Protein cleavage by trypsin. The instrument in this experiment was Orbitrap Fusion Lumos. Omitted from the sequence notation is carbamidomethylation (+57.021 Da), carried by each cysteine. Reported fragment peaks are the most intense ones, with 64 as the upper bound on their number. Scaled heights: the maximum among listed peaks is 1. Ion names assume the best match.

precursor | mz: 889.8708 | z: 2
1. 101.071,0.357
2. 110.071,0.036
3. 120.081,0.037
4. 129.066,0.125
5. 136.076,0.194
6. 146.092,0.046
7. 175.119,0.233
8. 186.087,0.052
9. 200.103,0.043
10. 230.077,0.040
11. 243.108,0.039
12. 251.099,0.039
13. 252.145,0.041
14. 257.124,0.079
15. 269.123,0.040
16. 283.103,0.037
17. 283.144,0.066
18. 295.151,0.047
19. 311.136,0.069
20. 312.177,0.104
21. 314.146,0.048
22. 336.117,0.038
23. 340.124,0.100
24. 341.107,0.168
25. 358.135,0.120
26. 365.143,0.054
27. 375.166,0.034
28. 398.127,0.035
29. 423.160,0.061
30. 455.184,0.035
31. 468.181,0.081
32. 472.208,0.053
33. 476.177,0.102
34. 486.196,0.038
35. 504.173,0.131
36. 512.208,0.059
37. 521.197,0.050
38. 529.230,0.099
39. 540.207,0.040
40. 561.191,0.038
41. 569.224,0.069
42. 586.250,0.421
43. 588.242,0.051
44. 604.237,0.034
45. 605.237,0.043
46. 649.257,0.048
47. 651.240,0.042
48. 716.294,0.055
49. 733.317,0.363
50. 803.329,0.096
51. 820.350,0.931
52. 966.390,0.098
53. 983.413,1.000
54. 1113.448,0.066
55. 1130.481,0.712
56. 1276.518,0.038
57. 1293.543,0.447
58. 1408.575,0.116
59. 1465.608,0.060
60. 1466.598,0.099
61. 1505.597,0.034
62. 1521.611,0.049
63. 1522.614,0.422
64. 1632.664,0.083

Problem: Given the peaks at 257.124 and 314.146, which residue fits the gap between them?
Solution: Gap of 57.022 observed, consistent with residue mass 57.021 for glycine (G).

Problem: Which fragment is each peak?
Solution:
101.071 a2
110.071 Imm-H
120.081 Imm-F
129.066 b2
136.076 Imm-Y
175.119 y1
186.087 internal QG
200.103 internal AQ
230.077 internal GGD
243.108 internal QGG
257.124 b3
283.144 internal YF-CO
295.151 y2-NH3
311.136 internal YF
312.177 y2
314.146 b4
336.117 internal GDY
358.135 internal QGGD
455.184 y3-NH3
468.181 b6-H2O
472.208 y3
486.196 b6
512.208 y4-NH3
529.230 y4
569.224 y5-NH3
586.250 y5
649.257 b7
716.294 y6-NH3
733.317 y6
803.329 y7-NH3
820.350 y7
966.390 y8-NH3
983.413 y8
1113.448 y9-NH3
1130.481 y9
1276.518 y10-NH3
1293.543 y10
1408.575 y11
1505.597 y13-NH3
1522.614 y13
1632.664 y14-H2O

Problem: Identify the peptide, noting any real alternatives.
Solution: GAQGGDYFYSFGGCHR
ID confidence: near certain, 99%
Other contenders: none close